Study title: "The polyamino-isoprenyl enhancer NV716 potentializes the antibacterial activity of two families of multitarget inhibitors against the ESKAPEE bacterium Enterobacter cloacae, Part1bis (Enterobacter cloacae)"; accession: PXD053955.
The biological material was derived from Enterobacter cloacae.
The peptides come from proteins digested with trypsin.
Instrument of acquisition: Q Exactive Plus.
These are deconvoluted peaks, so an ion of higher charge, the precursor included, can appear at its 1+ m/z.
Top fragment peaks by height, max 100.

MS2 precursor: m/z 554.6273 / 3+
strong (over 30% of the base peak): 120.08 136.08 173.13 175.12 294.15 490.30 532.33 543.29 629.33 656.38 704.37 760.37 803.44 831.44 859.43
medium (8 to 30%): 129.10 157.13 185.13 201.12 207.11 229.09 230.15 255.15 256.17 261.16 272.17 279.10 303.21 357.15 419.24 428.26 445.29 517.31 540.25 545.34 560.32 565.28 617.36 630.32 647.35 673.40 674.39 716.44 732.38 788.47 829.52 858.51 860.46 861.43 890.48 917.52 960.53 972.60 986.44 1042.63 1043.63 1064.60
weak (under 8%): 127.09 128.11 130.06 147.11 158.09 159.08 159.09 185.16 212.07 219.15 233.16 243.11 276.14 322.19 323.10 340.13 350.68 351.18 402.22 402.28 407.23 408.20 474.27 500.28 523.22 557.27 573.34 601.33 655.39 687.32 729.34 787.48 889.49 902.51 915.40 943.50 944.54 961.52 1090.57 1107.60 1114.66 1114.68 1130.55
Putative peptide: RETLEMVVGDLFPR 0.99
Molecular formula: C73H120N20O22S
Monoisotopic mass: 1660.8607 Da
Mass error: -0.4 ppm
Matched intensity: 39%
Cleavages seen: 10 of 13
Measured neutral mass: 1660.860 Da
Peaks accounted for: 120.08 [Imm-F] | 158.09 [y1-NH3] | 175.12 [y1] | 255.15 [y2-NH3] | 256.17 [internal VVG] | 272.17 [y2] | 419.24 [y3] | 500.28 [b4] | 532.33 [y4] | 557.27 [b10-NH3²⁺] | 601.33 [a5] | 629.33 [b5] | 647.35 [y5] | 704.37 [y6] | 732.38 [a6] | 760.37 [b6] | 803.44 [y7] | 831.44 [prec²⁺] | 902.51 [y8] | 1130.55 [b10]